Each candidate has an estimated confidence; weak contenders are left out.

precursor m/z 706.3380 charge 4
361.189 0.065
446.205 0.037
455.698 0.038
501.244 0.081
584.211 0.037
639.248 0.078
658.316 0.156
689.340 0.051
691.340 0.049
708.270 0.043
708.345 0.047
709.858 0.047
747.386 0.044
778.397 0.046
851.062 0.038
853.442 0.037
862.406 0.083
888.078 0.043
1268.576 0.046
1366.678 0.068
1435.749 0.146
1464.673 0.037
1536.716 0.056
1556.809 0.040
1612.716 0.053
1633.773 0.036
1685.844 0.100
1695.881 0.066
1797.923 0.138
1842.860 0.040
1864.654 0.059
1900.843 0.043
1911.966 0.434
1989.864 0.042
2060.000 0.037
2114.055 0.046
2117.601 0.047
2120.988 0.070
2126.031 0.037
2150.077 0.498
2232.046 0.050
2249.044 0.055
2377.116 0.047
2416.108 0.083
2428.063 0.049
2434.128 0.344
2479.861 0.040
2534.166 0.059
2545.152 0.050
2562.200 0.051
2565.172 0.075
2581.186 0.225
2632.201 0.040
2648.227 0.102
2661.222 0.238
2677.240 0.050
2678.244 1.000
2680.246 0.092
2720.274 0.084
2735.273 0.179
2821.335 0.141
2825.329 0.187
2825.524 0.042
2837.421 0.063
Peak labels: 689.340 (y6+), 2249.044 (y20+), 2377.116 (y21+ +Q), 2434.128 (y22+ +G), 2581.186 (y23+ +F), 2678.244 (y24+ +P), 2735.273 (y25+ +G), 446.205 (b5+), 501.244 (y4-NH3+), 2232.046 (y20-NH3+), 2416.108 (y22-H2O+), 2661.222 (y24-NH3+), 1900.843 (b17-H2O+), 361.189 (internal-NFV)
Top candidate: SGPFGQIFRPDNFVFGQSGAGNNWAK plus an aluminium ion in place of three protons (+23.958 Da), site not determined (confidence 0.35)
Neutral mass: 2821.323 Da

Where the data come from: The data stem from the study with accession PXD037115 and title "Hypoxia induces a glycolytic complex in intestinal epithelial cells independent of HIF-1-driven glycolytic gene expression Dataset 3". Origin (species): Homo sapiens. The sample: strain: Caco-2; material: cells. The enzyme used for digestion was trypsin. MS instrument: Q Exactive. Multiply charged fragments may be listed at their singly charged m/z, since the data were charge-deconvoluted.